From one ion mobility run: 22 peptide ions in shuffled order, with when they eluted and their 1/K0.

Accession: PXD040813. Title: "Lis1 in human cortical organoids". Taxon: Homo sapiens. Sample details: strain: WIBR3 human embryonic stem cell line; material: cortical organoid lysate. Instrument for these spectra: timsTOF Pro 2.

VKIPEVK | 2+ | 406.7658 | 27.2 min | 0.763
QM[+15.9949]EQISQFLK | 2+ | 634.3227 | 42.5 min | 0.948
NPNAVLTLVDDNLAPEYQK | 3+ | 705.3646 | 69.1 min | 0.887
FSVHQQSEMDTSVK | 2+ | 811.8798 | 23.1 min | 0.999
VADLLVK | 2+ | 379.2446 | 25.9 min | 0.738
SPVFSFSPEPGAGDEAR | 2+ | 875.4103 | 52.1 min | 1.023
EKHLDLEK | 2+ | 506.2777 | 5.9 min | 0.809
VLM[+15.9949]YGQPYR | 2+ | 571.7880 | 26.1 min | 0.857
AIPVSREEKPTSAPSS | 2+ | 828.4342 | 16.2 min | 1.022
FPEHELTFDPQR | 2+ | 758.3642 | 41.5 min | 0.989
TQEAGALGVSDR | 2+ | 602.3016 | 17.6 min | 0.879
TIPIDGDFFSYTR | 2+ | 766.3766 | 66.5 min | 0.972
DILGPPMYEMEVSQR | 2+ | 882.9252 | 64.0 min | 1.054
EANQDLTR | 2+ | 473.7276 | 7.6 min | 0.801
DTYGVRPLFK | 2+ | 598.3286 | 39.3 min | 0.901
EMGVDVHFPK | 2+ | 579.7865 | 40.5 min | 0.866
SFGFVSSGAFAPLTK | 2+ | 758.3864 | 66.4 min | 1.006
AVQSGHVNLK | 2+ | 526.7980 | 7.1 min | 0.844
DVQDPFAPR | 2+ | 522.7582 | 40.0 min | 0.790
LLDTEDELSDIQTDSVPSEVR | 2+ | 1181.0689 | 61.7 min | 1.204
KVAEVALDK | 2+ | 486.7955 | 11.6 min | 0.817
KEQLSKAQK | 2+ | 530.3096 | 9.4 min | 0.858